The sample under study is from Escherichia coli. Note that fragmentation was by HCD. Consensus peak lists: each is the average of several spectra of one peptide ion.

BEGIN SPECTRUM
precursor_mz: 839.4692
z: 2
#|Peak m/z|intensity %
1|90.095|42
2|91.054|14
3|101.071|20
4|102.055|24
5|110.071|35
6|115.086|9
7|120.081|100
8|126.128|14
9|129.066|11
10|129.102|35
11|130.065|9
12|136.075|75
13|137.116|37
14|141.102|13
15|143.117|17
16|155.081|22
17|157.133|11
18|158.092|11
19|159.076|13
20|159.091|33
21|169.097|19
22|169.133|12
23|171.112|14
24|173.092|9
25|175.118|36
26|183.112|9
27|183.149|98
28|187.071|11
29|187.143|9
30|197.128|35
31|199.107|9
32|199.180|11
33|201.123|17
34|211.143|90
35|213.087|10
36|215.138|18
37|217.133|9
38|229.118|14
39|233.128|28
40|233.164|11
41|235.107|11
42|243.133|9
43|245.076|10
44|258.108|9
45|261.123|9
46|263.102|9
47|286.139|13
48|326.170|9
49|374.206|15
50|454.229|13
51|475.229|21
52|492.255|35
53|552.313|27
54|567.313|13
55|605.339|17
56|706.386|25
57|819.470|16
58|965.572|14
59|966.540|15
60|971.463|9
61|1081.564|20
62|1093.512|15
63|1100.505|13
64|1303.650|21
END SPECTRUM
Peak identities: imm(W) at 159.091, imm(Q) at 101.071, b10 at 1081.564, a2 at 143.117, b2 at 171.112, y9 at 965.572, b3 at 286.139
Peptide candidates:
  VADWQIAAILNIGQR[Label:13C(6)15N(4)], probability 90%
Elemental formula: C69[13C]6H122N18[15N]4O21
Intensity explained: 9%
Bonds covered: 4 of 14